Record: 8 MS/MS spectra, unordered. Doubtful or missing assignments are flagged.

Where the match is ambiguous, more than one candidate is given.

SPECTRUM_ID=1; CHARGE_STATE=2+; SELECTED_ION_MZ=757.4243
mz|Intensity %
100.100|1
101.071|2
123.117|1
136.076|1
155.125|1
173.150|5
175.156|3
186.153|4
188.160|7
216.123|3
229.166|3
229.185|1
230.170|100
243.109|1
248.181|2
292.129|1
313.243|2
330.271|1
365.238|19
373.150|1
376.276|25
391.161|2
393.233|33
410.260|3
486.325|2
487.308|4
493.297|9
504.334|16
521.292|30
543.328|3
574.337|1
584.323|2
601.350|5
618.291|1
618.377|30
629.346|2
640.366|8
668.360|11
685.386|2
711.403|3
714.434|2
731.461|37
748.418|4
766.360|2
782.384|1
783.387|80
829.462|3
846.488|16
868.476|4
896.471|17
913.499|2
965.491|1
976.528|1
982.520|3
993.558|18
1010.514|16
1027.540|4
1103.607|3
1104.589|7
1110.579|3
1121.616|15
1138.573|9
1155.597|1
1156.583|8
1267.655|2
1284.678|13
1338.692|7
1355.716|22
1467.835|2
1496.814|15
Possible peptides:
#1 [TMT6plex]-YQFDINQK[TMT6plex] 0.99
Monoisotopic mass: 1512.8342 Da
Matched intensity: 80%
Assigned peaks: 376.276 y1 | 504.334 y2 | 618.377 y3 | 731.461 y4 | 846.488 y5 | 993.558 y6 | 1121.616 y7 | 393.233 b1 | 521.292 b2 | 668.360 b3 | 783.387 b4 | 896.471 b5 | 1010.514 b6 | 1138.573 b7 | 486.325 y2-H2O | 487.308 y2-NH3 | 601.350 y3-NH3 | 714.434 y4-NH3 | 829.462 y5-NH3 | 976.528 y6-NH3 | 1103.607 y7-H2O | 1104.589 y7-NH3 | 766.360 b4-NH3 | 365.238 a1 | 493.297 a2 | 640.366 a3 | 868.476 a5 | 982.520 a6 | 1110.579 a7 | 748.418 parent-H2O²⁺ | 243.109 internal NQ | 391.161 internal QFD | 101.071 Q immonium | 136.076 Y immonium | 230.170 intact tag

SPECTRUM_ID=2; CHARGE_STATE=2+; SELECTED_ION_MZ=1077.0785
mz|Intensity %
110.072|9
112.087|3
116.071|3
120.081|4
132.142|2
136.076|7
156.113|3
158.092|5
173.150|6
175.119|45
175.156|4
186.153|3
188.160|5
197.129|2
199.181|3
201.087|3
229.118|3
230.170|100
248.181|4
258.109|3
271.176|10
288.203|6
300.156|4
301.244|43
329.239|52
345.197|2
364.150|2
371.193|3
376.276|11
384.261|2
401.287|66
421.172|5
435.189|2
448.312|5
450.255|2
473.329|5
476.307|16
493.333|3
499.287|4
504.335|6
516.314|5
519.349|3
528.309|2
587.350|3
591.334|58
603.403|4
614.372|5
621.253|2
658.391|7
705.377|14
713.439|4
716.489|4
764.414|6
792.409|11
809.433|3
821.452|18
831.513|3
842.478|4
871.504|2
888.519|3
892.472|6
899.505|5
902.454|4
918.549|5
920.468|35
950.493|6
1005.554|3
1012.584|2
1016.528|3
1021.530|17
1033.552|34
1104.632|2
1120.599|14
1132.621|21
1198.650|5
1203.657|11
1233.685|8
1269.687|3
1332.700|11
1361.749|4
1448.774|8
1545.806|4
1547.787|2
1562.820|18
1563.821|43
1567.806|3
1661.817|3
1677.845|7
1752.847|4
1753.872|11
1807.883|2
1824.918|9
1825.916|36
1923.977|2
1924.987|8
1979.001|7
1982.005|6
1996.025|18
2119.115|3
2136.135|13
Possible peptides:
#1 [TMT6plex]-VFDNSQLVAEYAADIIR 0.99
Monoisotopic mass: 2152.1367 Da
Matched intensity: 71%
Assigned peaks: 175.119 y1 | 288.203 y2 | 401.287 y3 | 516.314 y4 | 587.350 y5 | 658.391 y6 | 821.452 y7 | 950.493 y8 | 1021.530 y9 | 1120.599 y10 | 1233.685 y11 | 1361.749 y12 | 1448.774 y13 | 1562.820 y14 | 1677.845 y15 | 1824.918 y16 | 329.239 b1 | 476.307 b2 | 591.334 b3 | 705.377 b4 | 792.409 b5 | 920.468 b6 | 1033.552 b7 | 1132.621 b8 | 1203.657 b9 | 1332.700 b10 | 158.092 y1-NH3 | 271.176 y2-NH3 | 384.261 y3-NH3 | 499.287 y4-NH3 | 1807.883 y16-NH3 | 902.454 b6-H2O | 1016.528 b7-NH3 | 301.244 a1 | 448.312 a2 | 764.414 a5 | 892.472 a6 | 1005.554 a7 | 1104.632 a8 | 201.087 internal AE | 229.118 internal DI | 258.109 internal AAD | 300.156 internal VAE | 364.150 internal AEY | 371.193 internal AADI | 421.172 internal YAAD | 435.189 internal AEYA | 112.087 R-NH3 immonium | 120.081 F immonium | 136.076 Y immonium | 230.170 intact tag

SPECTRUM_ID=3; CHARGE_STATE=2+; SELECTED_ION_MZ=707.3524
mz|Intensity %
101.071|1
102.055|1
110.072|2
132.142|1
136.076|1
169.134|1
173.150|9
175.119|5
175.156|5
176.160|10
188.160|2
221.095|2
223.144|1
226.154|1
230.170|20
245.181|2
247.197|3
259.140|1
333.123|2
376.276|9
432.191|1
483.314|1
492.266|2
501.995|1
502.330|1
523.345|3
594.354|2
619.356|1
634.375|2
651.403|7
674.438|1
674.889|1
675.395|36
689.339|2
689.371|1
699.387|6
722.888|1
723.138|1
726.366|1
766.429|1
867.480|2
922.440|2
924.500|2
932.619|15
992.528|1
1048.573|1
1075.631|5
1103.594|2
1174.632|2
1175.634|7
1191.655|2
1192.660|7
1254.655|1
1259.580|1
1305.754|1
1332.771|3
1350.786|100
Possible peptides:
#1 [TMT6plex]-FDYAQNEAAR 0.90
Monoisotopic mass: 1412.6887 Da
Matched intensity: 11%
Assigned peaks: 175.119 y1 | 922.440 y8 | 492.266 b2 | 726.366 b4 | 101.071 Q immonium | 102.055 E immonium | 136.076 Y immonium | 230.170 intact tag

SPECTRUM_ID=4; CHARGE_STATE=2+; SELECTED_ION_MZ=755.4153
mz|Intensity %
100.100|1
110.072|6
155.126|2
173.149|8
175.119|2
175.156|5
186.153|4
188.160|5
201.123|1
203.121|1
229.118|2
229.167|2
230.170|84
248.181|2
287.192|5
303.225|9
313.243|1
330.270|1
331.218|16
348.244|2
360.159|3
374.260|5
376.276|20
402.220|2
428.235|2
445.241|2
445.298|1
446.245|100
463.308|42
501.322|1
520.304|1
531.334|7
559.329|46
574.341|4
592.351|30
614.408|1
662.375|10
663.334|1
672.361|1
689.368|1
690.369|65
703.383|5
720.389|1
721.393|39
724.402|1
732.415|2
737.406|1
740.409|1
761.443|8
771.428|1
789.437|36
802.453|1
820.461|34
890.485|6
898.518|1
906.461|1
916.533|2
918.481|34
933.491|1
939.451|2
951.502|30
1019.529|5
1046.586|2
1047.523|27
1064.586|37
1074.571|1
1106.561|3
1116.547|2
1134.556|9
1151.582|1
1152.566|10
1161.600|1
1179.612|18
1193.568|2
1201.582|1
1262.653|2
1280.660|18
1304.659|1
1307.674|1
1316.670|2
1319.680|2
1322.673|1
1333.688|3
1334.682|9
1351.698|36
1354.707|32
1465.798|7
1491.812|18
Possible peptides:
#1 [TMT6plex]-TDLMVEESK[TMT6plex] 0.99
Monoisotopic mass: 1508.8162 Da
Matched intensity: 77%
Assigned peaks: 376.276 y1 | 463.308 y2 | 592.351 y3 | 721.393 y4 | 820.461 y5 | 951.502 y6 | 1064.586 y7 | 1179.612 y8 | 331.218 b1 | 446.245 b2 | 559.329 b3 | 690.369 b4 | 789.437 b5 | 918.481 b6 | 1047.523 b7 | 1134.556 b8 | 445.298 y2-H2O | 574.341 y3-H2O | 703.383 y4-H2O | 802.453 y5-H2O | 402.220 y5-NH3²⁺ | 933.491 y6-H2O | 1161.600 y8-H2O | 428.235 b2-H2O | 672.361 b4-H2O | 771.428 b5-H2O | 1116.547 b8-H2O | 303.225 a1 | 531.334 a3 | 662.375 a4 | 761.443 a5 | 890.485 a6 | 1019.529 a7 | 1106.561 a8 | 201.123 internal DL-CO | 229.118 internal DL | 360.159 internal DLM | 230.170 intact tag

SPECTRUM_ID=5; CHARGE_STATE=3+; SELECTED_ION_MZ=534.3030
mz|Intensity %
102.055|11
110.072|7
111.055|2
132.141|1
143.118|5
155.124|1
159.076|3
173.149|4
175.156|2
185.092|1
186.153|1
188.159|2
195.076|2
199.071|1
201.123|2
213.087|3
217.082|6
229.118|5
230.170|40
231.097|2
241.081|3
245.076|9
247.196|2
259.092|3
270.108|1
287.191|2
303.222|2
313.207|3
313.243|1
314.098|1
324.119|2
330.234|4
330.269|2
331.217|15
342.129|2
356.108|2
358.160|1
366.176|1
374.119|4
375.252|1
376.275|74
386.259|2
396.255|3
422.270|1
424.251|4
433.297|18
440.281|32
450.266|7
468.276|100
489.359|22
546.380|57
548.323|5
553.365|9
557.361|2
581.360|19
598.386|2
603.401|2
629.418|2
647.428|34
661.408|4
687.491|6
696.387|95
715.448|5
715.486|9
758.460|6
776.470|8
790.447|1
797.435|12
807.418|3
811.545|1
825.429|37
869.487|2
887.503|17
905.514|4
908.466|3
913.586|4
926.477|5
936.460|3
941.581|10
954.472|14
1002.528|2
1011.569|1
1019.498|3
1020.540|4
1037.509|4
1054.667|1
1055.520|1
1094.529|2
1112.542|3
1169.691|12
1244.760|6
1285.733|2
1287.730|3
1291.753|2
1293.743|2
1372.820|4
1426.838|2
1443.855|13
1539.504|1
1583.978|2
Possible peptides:
#1 [TMT6plex]-THIDEETGIK[TMT6plex] 0.70
#2 [TMT6plex]-THIDEETGLK[TMT6plex] 0.25
The sequence fits with Ile and with Leu.
Assigned peaks for the first candidate: 376.275 y1 | 489.359 y2 | 546.380 y3 | 647.428 y4 | 776.470 y5 | 905.514 y6 | 1020.540 y7 | 331.217 b1 | 468.276 b2 | 581.360 b3 | 696.387 b4 | 825.429 b5 | 954.472 b6 | 1055.520 b7 | 1112.542 b8 | 629.418 y4-H2O | 758.460 y5-H2O | 887.503 y6-H2O | 1002.528 y7-H2O | 450.266 b2-H2O | 807.418 b5-H2O | 936.460 b6-H2O | 1037.509 b7-H2O | 1094.529 b8-H2O | 303.222 a1 | 440.281 a2 | 553.365 a3 | 797.435 a5 | 926.477 a6 | 159.076 internal TG | 201.123 internal ID-CO | 213.087 internal ET-H2O | 217.082 internal DE-CO | 229.118 internal ID | 231.097 internal ET | 241.081 internal EE-H2O | 245.076 internal DE | 259.092 internal EE | 356.108 internal DEE-H2O | 358.160 internal IDE | 366.176 internal HID | 374.119 internal DEE | 102.055 E immonium | 110.072 H immonium | 230.170 intact tag

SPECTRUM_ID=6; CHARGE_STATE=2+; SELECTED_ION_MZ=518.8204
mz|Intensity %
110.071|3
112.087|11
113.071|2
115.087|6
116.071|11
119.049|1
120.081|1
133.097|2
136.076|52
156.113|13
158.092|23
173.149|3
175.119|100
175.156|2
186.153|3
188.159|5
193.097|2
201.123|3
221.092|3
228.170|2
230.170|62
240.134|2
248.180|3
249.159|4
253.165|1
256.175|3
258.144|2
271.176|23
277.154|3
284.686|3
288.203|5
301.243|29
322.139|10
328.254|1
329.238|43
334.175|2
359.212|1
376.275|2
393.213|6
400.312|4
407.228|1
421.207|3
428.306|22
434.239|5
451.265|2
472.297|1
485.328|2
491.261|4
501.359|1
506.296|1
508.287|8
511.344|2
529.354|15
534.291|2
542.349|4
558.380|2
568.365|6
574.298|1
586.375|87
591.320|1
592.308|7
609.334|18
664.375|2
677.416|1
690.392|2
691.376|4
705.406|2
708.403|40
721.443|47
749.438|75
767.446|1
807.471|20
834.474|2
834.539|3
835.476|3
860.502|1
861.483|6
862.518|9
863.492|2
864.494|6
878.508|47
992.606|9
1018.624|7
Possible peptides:
#1 [TMT6plex]-VVTGYLR 0.99
Monoisotopic mass: 1035.6280 Da
Matched intensity: 79%
Assigned peaks: 175.119 y1 | 288.203 y2 | 451.265 y3 | 508.287 y4 | 609.334 y5 | 708.403 y6 | 329.238 b1 | 428.306 b2 | 529.354 b3 | 586.375 b4 | 749.438 b5 | 862.518 b6 | 158.092 y1-NH3 | 271.176 y2-NH3 | 434.239 y3-NH3 | 491.261 y4-NH3 | 591.320 y5-H2O | 592.308 y5-NH3 | 690.392 y6-H2O | 691.376 y6-NH3 | 511.344 b3-H2O | 568.365 b4-H2O | 301.243 a1 | 400.312 a2 | 501.359 a3 | 558.380 a4 | 721.443 a5 | 193.097 internal GY-CO | 201.123 internal VT | 221.092 internal GY | 240.134 internal VTG-H2O | 249.159 internal YL-CO | 258.144 internal VTG | 277.154 internal YL | 322.139 internal TGY | 334.175 internal GYL | 421.207 internal VTGY | 112.087 R-NH3 immonium | 136.076 Y immonium | 230.170 intact tag

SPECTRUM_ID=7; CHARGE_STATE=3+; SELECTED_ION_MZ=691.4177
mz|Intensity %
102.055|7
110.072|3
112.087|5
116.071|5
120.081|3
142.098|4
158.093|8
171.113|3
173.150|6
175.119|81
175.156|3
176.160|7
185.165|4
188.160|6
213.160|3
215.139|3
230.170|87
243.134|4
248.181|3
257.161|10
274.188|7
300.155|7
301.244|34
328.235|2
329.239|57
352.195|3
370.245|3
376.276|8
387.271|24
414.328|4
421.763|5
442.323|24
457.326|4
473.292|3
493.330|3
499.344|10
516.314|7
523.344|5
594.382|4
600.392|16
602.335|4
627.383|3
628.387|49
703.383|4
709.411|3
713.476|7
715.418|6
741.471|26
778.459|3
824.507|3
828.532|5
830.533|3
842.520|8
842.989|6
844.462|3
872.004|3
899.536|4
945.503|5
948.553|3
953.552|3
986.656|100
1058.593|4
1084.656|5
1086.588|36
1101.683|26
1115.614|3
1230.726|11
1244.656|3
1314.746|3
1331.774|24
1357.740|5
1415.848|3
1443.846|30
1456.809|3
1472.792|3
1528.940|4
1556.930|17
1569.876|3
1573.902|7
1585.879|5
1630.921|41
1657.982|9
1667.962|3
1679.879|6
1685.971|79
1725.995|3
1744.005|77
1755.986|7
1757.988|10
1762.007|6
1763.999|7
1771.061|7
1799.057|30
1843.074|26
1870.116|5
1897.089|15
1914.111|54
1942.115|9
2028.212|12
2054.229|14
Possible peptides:
#1 [TMT6plex]-VLGEITEDK[TMT6plex]LEIVR 0.99
Monoisotopic mass: 2071.2295 Da
Matched intensity: 77%
Assigned peaks: 175.119 y1 | 274.188 y2 | 387.271 y3 | 516.314 y4 | 986.656 y6 | 1101.683 y7 | 1230.726 y8 | 1331.774 y9 | 1573.902 y11 | 1630.921 y12 | 1744.005 y13 | 329.239 b1 | 442.323 b2 | 499.344 b3 | 628.387 b4 | 741.471 b5 | 842.520 b6 | 1086.588 b8 | 1443.846 b9 | 1556.930 b10 | 1685.971 b11 | 1799.057 b12 | 158.093 y1-NH3 | 257.161 y2-NH3 | 370.245 y3-NH3 | 1084.656 y7-NH3 | 1314.746 y9-NH3 | 1725.995 y13-H2O | 824.507 b6-H2O | 953.552 b7-H2O | 1667.962 b11-H2O | 301.244 a1 | 414.328 a2 | 600.392 a4 | 713.476 a5 | 1058.593 a8 | 1415.848 a9 | 1528.940 a10 | 1657.982 a11 | 1771.061 a12 | 171.113 internal LG | 185.165 internal IV-CO | 213.160 internal IV | 215.139 internal IT | 243.134 internal EI | 300.155 internal LGE | 473.292 internal DK[TMT6plex] | 602.335 internal EDK[TMT6plex] | 703.383 internal TEDK[TMT6plex] | 715.418 internal EDK[TMT6plex]L | 102.055 E immonium | 112.087 R-NH3 immonium | 230.170 intact tag

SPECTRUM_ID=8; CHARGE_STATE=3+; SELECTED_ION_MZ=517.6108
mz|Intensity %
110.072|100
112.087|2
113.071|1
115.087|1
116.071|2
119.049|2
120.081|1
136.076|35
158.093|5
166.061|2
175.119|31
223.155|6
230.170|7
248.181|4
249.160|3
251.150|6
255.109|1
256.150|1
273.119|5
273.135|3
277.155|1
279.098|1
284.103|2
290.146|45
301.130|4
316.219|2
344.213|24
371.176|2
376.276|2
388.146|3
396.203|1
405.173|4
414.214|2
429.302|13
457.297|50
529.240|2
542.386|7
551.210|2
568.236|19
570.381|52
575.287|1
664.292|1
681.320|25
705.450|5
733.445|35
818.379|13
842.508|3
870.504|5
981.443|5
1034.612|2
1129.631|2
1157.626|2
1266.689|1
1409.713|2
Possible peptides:
#1 [TMT6plex]-NLIYHLYDDR 0.99
Monoisotopic mass: 1549.8092 Da
Matched intensity: 95%
Assigned peaks: 175.119 y1 | 290.146 y2 | 405.173 y3 | 568.236 y4 | 681.320 y5 | 818.379 y6 | 981.443 y7 | 344.213 b1 | 457.297 b2 | 570.381 b3 | 733.445 b4 | 870.504 b5 | 158.093 y1-NH3 | 273.119 y2-NH3 | 388.146 y3-NH3 | 551.210 y4-NH3 | 664.292 y5-NH3 | 1129.631 b7-NH3 | 316.219 a1 | 429.302 a2 | 542.386 a3 | 705.450 a4 | 842.508 a5 | 223.155 internal HL-CO | 249.160 internal IY-CO | 251.150 internal HL | 273.135 internal YH-CO | 277.155 internal IY | 279.098 internal YD | 301.130 internal YH | 414.214 internal IYH | 529.240 internal HLYD | 110.072 H immonium | 112.087 R-NH3 immonium | 136.076 Y immonium | 230.170 intact tag

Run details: The origin of the sample is Staphylococcus aureus. Proteins were digested with trypsin. The instrument in this experiment was Q Exactive.